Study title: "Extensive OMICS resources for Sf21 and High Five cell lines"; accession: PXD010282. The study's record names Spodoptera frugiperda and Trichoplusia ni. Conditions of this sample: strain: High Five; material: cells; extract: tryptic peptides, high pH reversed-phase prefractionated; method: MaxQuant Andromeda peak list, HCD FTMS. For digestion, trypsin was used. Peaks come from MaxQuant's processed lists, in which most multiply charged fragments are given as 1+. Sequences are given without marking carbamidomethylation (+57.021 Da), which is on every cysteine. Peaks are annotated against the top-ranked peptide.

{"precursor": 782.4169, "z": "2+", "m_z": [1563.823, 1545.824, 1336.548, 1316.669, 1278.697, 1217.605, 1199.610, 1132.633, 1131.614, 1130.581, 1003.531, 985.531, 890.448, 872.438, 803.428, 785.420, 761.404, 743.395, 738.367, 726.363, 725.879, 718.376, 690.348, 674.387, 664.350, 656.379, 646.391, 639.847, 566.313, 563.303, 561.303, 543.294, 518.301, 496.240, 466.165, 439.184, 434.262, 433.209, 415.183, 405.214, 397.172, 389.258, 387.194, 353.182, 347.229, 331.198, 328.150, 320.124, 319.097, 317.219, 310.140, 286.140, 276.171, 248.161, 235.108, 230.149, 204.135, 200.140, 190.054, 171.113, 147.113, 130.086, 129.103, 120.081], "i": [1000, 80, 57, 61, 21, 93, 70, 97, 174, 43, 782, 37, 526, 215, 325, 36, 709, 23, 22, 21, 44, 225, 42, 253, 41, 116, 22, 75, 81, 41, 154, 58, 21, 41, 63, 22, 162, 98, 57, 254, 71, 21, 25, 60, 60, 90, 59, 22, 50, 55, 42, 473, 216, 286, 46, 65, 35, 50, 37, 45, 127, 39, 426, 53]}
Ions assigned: 147.11 = y1+, 248.16 = y2+, 347.23 = y3+, 434.26 = y4+, 563.30 = y5+, 664.35 = y6+, 761.40 = y7+, 890.45 = y8+, 1003.53 = y9+, 1131.61 = y10+, 566.31 = y10++, 1278.70 = y11+, 639.85 = y11++, 725.88 = y13++, 171.11 = b2+, 286.14 = b3+, 433.21 = b4+, 561.30 = b5+, 674.39 = b6+, 803.43 = b7+, 1130.58 = b10+, 1217.61 = b11+, 1316.67 = b12+, 129.10 = y1-H2O+, 130.09 = y1-NH3+, 230.15 = y2-H2O+, 743.40 = y7-H2O+, 872.44 = y8-H2O+, 985.53 = y9-H2O+, 543.29 = b5-H2O+, 656.38 = b6-H2O+, 785.42 = b7-H2O+, 405.21 = a4+, 646.39 = a6+, 1563.82 = precursor+, 276.17 = internal FK, 310.14 = internal EPT-H2O, 320.12 = internal GDF, 328.15 = internal EPT, 415.18 = internal PTES, 518.30 = internal FKIE, 120.08 = F immonium
Likeliest peptide: LGDFKIEPTESVTK
ID confidence: almost certain
Elemental formula: C70H114N16O24 | Monoisotopic mass: 1562.8192 Da | Mass error: +0.0 ppm | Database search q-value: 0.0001 | Order not fixed by the main ion series: none